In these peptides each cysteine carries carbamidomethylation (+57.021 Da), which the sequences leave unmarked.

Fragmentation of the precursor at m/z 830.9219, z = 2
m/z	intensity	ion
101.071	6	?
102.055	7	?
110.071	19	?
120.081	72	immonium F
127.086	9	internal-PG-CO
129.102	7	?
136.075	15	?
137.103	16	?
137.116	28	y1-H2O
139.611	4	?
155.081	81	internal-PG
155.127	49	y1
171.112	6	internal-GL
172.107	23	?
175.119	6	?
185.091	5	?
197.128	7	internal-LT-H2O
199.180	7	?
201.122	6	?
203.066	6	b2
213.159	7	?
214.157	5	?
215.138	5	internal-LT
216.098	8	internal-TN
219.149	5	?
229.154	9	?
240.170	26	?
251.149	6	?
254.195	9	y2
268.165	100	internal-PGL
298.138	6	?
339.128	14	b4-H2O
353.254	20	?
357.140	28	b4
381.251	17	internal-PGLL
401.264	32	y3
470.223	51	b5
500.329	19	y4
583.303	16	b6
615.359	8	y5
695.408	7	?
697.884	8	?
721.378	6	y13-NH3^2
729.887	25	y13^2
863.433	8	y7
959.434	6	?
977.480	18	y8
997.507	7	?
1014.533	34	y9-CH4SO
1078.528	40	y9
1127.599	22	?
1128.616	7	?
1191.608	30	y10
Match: SDPGLLTNTM(ox)DVFVK(+8) [0.99]
PTMs: oxidation on M10 and a heavy SILAC label on K15
Elemental formula: C66[13C]6H117N15[15N]2O25S
Calculated monoisotopic mass: 1659.8269 Da
Error: +1.4 ppm
Share of listed intensity explained: 73%
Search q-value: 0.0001
Protein: DNA-dependent protein kinase catalytic subunit (PRKDC, P78527)
Protein's organism: Homo sapiens
Measured neutral mass: 1659.829 Da
Order not shown by the fragments: S1-D2, P3-G4, T9-M10

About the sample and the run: Organism: Homo sapiens. The sample: strain: HEK293T; material: nuclear extract pull-down; extract: mononucleosome pull-down, in-gel digest; bait: H2AK119ub1 mononucleosome and unmodified H2A mononucleosome mixed. Enzyme: trypsin. Spectra were acquired by HCD fragmentation; the instrument was Q Exactive.